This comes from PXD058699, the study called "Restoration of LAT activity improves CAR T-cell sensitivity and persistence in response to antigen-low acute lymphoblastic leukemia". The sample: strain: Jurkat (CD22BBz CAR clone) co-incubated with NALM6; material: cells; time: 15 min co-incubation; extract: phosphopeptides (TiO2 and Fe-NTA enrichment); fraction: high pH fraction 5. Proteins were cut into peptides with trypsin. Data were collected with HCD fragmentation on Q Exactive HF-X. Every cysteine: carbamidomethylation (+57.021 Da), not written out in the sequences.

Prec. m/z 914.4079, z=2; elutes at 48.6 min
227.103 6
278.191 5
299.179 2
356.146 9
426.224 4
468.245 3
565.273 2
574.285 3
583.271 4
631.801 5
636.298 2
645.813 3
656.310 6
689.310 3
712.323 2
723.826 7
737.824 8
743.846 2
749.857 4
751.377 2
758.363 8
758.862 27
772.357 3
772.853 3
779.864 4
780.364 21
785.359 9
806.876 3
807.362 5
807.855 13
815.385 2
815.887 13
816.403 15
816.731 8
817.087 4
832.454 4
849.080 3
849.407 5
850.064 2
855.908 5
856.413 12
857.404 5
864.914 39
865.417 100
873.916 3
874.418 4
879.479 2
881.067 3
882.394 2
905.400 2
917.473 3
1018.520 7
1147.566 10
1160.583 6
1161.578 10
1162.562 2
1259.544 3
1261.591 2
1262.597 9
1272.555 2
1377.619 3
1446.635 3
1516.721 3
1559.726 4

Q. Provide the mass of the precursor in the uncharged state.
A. In daltons, 1826.801, from (m/z − 1.00728) × 2.

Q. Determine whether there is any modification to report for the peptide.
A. Yes. The peptide carries the following: phosphorylation on S4, a SILAC label on K9 and a heavy SILAC label on R15.

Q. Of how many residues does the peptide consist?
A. The peptide is 15 residues long.

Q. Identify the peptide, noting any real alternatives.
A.
1) VALS(ph)DDETK(+4)ETENMR(+6) [very high]

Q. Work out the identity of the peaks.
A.
prec-H3PO4++	865.417
y13-H3PO4++	780.364
y14-H3PO4++	815.887
y9+	1147.566
y10+	1262.597
y6+	785.359
y12-H3PO4++	723.826
y8+	1018.520
y5+	656.310
y10++	631.801
y13-H3PO4+	1559.726
b6-H3PO4+	583.271
y3+	426.224
y7+	917.473
y12-H3PO4+	1446.635
b5-H3PO4+	468.245
y11+	1377.619
y11++	689.310
y9++	574.285
prec-H2O++	905.400
b7-H3PO4+	712.323
y9-H2O++	565.273

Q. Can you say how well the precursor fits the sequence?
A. Using the theoretical m/z of 914.4074, one obtains an error of +0.5 ppm.

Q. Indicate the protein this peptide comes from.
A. DNA polymerase delta subunit 3 (POLD3, Q15054), residues 304 to 318.